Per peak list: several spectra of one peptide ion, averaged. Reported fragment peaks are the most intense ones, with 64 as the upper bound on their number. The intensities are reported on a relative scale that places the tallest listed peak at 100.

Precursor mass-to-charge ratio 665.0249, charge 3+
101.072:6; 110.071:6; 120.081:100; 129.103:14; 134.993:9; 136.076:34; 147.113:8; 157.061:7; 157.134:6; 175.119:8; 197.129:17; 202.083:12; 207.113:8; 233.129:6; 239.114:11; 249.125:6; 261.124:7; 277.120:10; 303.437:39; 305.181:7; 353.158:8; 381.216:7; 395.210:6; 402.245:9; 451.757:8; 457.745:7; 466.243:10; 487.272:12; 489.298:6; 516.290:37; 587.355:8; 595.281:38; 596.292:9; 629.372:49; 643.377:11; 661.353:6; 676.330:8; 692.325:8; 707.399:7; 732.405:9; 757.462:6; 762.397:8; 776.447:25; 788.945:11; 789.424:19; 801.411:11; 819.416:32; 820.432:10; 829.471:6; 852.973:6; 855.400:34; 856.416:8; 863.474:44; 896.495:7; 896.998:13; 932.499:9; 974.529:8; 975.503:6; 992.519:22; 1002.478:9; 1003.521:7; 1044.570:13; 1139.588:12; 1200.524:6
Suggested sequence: SNSQLETAVKDLGAVVSFK
Probability: 0.90
Alternatives: none
Explained intensity: 23%
Bond coverage: 7 of 18
Marked peaks:
101.072:6 <Imm-Q>; 110.071:6 <?>; 120.081:100 <Imm-F>; 129.103:14 <y1-H2O>; 134.993:9 <?>; 136.076:34 <?>; 147.113:8 <y1>; 157.061:7 <?>; 157.134:6 <?>; 175.119:8 <?>; 197.129:17 <?>; 202.083:12 <b2>; 207.113:8 <?>; 233.129:6 <?>; 239.114:11 <?>; 249.125:6 <?>; 261.124:7 <a3>; 277.120:10 <?>; 303.437:39 <?>; 305.181:7 <?>; 353.158:8 <?>; 381.216:7 <y3>; 395.210:6 <?>; 402.245:9 <y8-NH3^2+>; 451.757:8 <?>; 457.745:7 <?>; 466.243:10 <?>; 487.272:12 <?>; 489.298:6 <?>; 516.290:37 <?>; 587.355:8 <?>; 595.281:38 <?>; 596.292:9 <?>; 629.372:49 <?>; 643.377:11 <?>; 661.353:6 <?>; 676.330:8 <?>; 692.325:8 <?>; 707.399:7 <y7>; 732.405:9 <y14^2+>; 757.462:6 <?>; 762.397:8 <?>; 776.447:25 <?>; 788.945:11 <y15^2+>; 789.424:19 <?>; 801.411:11 <?>; 819.416:32 <?>; 820.432:10 <?>; 829.471:6 <?>; 852.973:6 <y16^2+>; 855.400:34 <?>; 856.416:8 <?>; 863.474:44 <?>; 896.495:7 <y17^2+>; 896.998:13 <y17^2+ iso1>; 932.499:9 <?>; 974.529:8 <?>; 975.503:6 <?>; 992.519:22 <?>; 1002.478:9 <?>; 1003.521:7 <?>; 1044.570:13 <?>; 1139.588:12 <?>; 1200.524:6 <?>

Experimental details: The sample was prepared from Escherichia coli. The fragmentation method was HCD.